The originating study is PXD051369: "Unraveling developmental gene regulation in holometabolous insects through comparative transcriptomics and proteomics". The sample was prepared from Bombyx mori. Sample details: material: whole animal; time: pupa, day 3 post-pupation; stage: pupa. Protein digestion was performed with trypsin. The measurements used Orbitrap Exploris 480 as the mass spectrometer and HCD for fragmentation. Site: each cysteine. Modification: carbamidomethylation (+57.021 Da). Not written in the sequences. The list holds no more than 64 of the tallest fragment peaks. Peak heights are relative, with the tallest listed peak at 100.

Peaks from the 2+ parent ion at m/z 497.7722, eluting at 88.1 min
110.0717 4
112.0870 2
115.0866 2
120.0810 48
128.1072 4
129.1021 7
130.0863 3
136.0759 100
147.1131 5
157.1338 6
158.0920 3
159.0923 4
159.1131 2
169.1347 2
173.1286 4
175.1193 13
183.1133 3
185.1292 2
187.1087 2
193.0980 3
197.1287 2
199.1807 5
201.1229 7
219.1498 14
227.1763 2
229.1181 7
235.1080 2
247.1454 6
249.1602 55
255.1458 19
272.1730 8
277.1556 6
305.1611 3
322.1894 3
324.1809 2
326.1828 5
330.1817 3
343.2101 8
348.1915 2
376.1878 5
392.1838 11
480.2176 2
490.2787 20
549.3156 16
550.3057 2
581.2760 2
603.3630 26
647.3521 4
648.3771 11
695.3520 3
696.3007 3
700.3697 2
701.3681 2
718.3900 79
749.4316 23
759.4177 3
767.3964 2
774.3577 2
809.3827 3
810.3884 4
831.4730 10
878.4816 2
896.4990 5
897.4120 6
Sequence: YIDLFAPR
Estimated probability: 99%
Modifications: none
Molecular formula: C48H71N11O12
Calculated mass: 993.5284 Da
Matched intensity: 69%
Bond coverage: 7 of 7
Protein: Carboxylic ester hydrolase (A9LS22)
Residues: 341-348
Organism: Bombyx mori
Precursor neutral mass: 993.530 Da
Order taken from the database: none
Fragment assignments: 112.0870 [Imm-R-17], 120.0810 [Imm-F], 136.0759 [Imm-Y], 158.0920 [y1-17], 175.1193 [y1], 201.1229 [int(ID-28)], 229.1181 [int(ID)], 249.1602 [a2], 255.1458 [y2-17], 272.1730 [y2], 277.1556 [b2], 326.1828 [y3-17], 343.2101 [y3], 376.1878 [int(DLF)], 392.1838 [b3], 490.2787 [y4], 603.3630 [y5], 701.3681 [y6-17], 718.3900 [y6], 831.4730 [y7]